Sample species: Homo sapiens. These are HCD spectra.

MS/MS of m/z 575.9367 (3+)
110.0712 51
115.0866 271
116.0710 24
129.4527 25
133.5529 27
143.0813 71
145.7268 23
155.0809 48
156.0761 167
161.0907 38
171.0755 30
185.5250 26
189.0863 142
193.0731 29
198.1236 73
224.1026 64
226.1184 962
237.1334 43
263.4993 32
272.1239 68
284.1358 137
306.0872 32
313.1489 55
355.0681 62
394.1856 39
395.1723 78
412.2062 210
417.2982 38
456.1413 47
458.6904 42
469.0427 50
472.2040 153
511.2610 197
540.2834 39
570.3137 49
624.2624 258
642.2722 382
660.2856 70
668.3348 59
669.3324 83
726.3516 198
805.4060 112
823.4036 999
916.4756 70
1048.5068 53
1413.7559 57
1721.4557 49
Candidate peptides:
1) STTSETAPQPGSAVQGAH (0.90)
Mods: none; Elemental formula: C70H112N22O29; Calculated monoisotopic mass: 1724.7966 Da; Protein's organism: Homo sapiens
Explained peaks: y1 +H 156.0761; y3 +GA 284.1358; y5 +VQ 511.2610; y7 +SA 669.3324; y8 +G 726.3516; y9 +P 823.4036; y9++ 412.2062; y11 +PQ 1048.5068; b2 +ST 189.0863; y4-H2O 394.1856; b2-H2O 171.0755; b3-H2O 272.1239; b7-H2O 660.2856; a2 161.0907; internal PG 155.0809; internal PQ-CO 198.1236; internal PQ 226.1184; internal PGSA 313.1489; H immonium 110.0712